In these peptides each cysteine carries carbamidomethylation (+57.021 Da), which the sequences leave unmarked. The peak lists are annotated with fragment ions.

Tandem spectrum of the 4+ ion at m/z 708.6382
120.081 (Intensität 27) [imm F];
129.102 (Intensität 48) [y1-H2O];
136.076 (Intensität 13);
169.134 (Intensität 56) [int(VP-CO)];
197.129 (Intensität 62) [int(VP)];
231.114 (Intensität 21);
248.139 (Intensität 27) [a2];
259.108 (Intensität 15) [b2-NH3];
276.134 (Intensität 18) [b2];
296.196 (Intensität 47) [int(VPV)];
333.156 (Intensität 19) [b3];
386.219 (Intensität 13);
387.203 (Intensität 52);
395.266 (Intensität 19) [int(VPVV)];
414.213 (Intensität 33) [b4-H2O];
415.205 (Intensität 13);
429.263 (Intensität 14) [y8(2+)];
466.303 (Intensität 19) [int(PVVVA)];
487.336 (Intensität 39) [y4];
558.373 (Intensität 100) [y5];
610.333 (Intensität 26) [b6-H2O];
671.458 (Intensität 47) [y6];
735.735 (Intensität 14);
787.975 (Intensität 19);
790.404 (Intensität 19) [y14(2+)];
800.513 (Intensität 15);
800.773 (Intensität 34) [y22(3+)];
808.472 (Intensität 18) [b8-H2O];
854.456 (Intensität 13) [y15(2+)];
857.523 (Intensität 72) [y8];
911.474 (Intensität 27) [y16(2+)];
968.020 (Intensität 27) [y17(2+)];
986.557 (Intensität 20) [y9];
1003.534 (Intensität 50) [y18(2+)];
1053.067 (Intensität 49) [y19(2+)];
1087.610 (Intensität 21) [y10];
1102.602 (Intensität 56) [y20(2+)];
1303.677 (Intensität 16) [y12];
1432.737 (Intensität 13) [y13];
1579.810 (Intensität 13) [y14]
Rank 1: QFGVPVVVAINKFETDTEGEIAAIRK, probability 99%
PTMs: none | Molecular formula: C128H207N33O39 | Error: +0.3 ppm | Explained intensity: 87% | Bond coverage: 18 of 25 | Protein: C-1-tetrahydrofolate synthase, cytoplasmic (ADE3, P07245) | Protein positions: 759-784 | Precursor neutral mass: 2830.524 Da | Stretches of unproven order: Q1-F2, P5-V6, T15-D16, G19-E20, A23-K26

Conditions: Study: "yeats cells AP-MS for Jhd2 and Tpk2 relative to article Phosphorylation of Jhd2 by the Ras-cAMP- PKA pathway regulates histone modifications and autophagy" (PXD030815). Source species: Saccharomyces cerevisiae. Conditions of this sample: material: affinity-purified protein complexes from cell lysate; medium: YPD rich medium; time: grown to OD600 1.0; extract: anti-FLAG or IgG bead affinity purification, on-bead trypsin digest. Enzyme: trypsin. The instrument was Q Exactive HF, and the fragmentation method was HCD.